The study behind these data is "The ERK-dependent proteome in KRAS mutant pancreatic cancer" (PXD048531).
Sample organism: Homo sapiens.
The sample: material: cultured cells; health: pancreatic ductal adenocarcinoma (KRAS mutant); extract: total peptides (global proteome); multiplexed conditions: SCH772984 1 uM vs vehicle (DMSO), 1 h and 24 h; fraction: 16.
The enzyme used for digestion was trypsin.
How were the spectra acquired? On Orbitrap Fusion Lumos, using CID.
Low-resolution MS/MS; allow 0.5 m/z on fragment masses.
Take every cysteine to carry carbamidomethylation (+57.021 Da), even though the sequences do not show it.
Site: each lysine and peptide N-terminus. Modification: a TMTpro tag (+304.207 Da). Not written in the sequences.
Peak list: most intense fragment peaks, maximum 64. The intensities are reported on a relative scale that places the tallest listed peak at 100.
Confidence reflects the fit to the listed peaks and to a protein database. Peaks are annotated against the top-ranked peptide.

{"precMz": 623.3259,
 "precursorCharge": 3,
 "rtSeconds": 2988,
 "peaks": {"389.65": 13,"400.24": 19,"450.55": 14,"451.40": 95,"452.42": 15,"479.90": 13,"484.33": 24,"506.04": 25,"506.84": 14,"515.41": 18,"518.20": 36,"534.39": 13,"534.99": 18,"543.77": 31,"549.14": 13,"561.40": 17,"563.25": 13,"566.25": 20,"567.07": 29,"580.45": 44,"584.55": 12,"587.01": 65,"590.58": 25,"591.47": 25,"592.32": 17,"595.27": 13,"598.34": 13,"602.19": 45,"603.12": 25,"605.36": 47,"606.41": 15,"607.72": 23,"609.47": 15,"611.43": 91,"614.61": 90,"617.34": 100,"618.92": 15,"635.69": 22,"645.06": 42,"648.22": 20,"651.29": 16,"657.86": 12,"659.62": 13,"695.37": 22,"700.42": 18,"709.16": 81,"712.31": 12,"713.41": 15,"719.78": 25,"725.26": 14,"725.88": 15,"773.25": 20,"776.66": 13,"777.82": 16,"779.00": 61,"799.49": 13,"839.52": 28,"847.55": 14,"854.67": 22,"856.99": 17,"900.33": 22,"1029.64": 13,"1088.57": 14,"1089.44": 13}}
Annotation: {"y1": 451.40, "y1 13C": 452.42, "b6^2+": 515.41, "b7^2+": 543.77, "y2": 580.45, "p-H2O^3+": 617.34, "b9^2+": 645.06, "y3": 695.37, "b10^2+": 709.16, "b4": 799.49, "y5": 839.52, "b6": 1029.64}
Candidate peptides: {"AYLM(+15.99)TEGSDEK": 0.98}
Calculated monoisotopic mass: 1866.9530 Da; Mass error: +1.5 ppm; Matched intensity: 29%; Cleavages seen: 6 of 10; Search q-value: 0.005; Source protein: Mitofusin-1 (MFN1, Q8IWA4); Organism: Homo sapiens; Precursor neutral mass: 1866.956 Da